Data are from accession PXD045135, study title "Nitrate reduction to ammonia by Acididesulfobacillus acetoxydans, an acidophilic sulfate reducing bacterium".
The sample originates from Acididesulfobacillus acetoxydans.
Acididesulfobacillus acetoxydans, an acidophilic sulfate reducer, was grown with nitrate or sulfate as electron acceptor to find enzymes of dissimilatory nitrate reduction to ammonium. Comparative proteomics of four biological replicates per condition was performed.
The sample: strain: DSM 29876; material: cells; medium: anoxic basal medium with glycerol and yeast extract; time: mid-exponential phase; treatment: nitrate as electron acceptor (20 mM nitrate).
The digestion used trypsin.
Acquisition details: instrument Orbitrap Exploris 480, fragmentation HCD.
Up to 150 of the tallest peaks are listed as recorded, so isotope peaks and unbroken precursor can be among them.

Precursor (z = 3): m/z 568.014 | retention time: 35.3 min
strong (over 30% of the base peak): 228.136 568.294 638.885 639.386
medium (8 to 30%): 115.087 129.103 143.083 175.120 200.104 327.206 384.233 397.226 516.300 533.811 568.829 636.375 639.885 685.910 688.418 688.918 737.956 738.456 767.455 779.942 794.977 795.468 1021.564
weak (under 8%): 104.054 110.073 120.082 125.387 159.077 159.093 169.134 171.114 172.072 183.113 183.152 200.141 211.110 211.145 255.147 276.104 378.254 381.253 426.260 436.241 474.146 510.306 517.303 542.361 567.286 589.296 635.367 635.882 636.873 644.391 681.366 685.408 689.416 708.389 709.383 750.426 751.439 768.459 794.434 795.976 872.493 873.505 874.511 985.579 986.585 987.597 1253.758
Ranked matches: {"LNVVPIWIPPLRER": 0.99}
Mods: none
Molecular formula: C81H132N22O18
Calculated mass: 1701.0090 Da
Share of listed intensity explained: 49%
Bond coverage: 7 of 13
Protein's organism: Acididesulfobacillus acetoxydans
Measured neutral mass: 1701.020 Da
Order taken from the database: P5-I6, W7-I8, P9-E13
Annotation: {"175.120": "y1+", "767.455": "y6+", "384.233": "y6++", "533.811": "y8++", "638.885": "y10++", "688.418": "y11++", "737.956": "y12++", "794.977": "y13++", "228.136": "b2+", "327.206": "b3+", "750.426": "y6-NH3+", "211.110": "b2-NH3+", "200.141": "a2+", "183.152": "internal-PI-CO", "211.145": "internal-PI", "397.226": "internal-PIW", "159.093": "immonium W", "639.386": "y10++ iso1", "639.885": "y10++ iso2", "688.918": "y11++ iso1", "689.416": "y11++ iso2", "738.456": "y12++ iso1", "768.459": "y6+ iso1"}